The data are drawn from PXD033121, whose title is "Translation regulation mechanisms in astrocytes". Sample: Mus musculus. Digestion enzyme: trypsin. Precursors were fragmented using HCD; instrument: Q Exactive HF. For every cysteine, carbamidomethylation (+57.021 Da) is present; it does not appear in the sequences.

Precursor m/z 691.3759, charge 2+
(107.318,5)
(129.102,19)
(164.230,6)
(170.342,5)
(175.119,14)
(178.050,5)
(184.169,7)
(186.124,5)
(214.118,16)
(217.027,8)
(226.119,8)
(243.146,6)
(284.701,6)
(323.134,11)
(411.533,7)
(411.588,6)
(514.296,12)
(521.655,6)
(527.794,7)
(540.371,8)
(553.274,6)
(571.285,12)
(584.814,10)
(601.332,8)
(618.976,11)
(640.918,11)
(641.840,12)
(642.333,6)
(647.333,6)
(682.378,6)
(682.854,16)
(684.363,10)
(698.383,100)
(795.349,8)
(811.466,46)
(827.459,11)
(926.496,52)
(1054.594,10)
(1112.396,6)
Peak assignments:
y1 +R 175.12
y4 +PIE 514.30
y5 +S 601.33
y6 +P 698.38
y7 +L 811.47
y8 +D 926.50
y9 +K 1054.59
y9++ 527.79
y10++ +N 584.81
y11++ +N 641.84
b2 +VN 214.12
b5 +NKD 571.29
b6 +L 684.36
b5-H2O 553.27
a2 186.12
p-H2O++ 682.38
p-NH3++ 682.85
int NK 243.15
Proposed peptide: VNNKDLPSPIER - very high, 99%
PTMs: none; Elemental formula: C59H100N18O20; Calculated mass: 1380.7361 Da; Explained intensity: 68%; Backbone bonds with an ion: 9 of 11